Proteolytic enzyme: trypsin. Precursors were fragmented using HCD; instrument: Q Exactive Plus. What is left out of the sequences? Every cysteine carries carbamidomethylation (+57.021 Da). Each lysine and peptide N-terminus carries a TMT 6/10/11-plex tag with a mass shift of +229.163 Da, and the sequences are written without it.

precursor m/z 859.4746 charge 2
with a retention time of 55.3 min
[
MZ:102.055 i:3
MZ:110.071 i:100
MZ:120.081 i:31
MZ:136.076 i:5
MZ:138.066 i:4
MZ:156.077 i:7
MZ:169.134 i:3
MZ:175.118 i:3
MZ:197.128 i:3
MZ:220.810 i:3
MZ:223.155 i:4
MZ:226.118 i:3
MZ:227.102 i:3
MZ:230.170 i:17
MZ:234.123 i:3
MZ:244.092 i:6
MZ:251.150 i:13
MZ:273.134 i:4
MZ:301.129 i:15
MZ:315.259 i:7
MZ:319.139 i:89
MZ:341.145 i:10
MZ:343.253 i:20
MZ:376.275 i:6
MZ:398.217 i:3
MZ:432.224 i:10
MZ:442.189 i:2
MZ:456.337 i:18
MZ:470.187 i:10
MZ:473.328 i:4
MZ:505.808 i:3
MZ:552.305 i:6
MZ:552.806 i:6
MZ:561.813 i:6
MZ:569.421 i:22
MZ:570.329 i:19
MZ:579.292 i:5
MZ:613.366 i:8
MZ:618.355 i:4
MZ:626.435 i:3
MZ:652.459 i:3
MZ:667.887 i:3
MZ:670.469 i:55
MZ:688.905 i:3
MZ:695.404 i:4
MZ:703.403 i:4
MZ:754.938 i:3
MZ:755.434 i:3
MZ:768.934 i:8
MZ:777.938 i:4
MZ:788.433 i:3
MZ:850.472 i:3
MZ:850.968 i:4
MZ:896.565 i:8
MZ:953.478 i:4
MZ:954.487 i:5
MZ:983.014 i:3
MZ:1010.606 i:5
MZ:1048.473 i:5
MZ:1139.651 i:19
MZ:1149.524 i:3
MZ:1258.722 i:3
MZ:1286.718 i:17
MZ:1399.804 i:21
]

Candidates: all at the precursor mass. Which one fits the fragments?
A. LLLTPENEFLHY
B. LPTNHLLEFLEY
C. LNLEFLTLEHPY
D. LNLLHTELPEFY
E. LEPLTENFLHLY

Option A.

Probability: 99%
Fragment ions: 319.139 [y2]; 432.224 [y3]; 579.292 [y4]; 1048.473 [y8]; 1149.524 [y9]; 343.253 [b1]; 456.337 [b2]; 569.421 [b3]; 670.469 [b4]; 896.565 [b6]; 1010.606 [b7]; 1139.651 [b8]; 1286.718 [b9]; 1399.804 [b10]; 768.934 [b11(2+)]; 301.129 [y2-H2O]; 652.459 [b4-H2O]; 315.259 [a1]; 1258.722 [a9]; 850.472 [precursor-H2O(2+)]; 223.155 [int. LH-CO]; 227.102 [int. PE]; 244.092 [int. EN]; 251.150 [int. LH]; 341.145 [int. PEN]; 398.217 [int. FLH]; 442.189 [int. TPEN]; 470.187 [int. PENE]; 102.055 [E immonium]; 110.071 [H immonium]; 120.081 [F immonium]; 136.076 [Y immonium]; 230.170 [tag ion]; 850.968 [precursor-H2O(2+) isotope]